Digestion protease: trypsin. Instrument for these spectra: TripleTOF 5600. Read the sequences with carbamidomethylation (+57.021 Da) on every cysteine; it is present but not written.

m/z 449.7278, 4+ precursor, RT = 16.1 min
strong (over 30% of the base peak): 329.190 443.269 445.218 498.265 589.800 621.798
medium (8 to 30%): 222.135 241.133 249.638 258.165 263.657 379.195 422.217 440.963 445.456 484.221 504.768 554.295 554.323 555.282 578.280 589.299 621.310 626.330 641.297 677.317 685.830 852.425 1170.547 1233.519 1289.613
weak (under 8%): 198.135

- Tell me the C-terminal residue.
  Proline (P).

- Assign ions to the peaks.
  {"498.265": "y4", "249.638": "y4++", "555.282": "y5", "626.330": "y6", "852.425": "y8", "504.768": "y9++", "578.280": "y10++", "621.798": "y11++", "685.830": "y12++", "329.190": "b3", "554.295": "b5", "1170.547": "b10", "621.310": "b11++", "589.800": "y11-CH4SO++", "677.317": "y12-NH3++", "241.133": "b2-NH3", "641.297": "b12-NH3++", "445.218": "parent-H2O++++"}

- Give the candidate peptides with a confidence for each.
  {"TRAPQSM[Oxidation]RPEAGPREP": 0.99}

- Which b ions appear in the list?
  b3, b5, b10 and b11.

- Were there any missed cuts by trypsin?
  2 missed, following R2 and R14.

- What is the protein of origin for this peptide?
  von Willebrand factor A domain-containing protein 1 (Vwa1, Q8R2Z5), residues 400 to 415.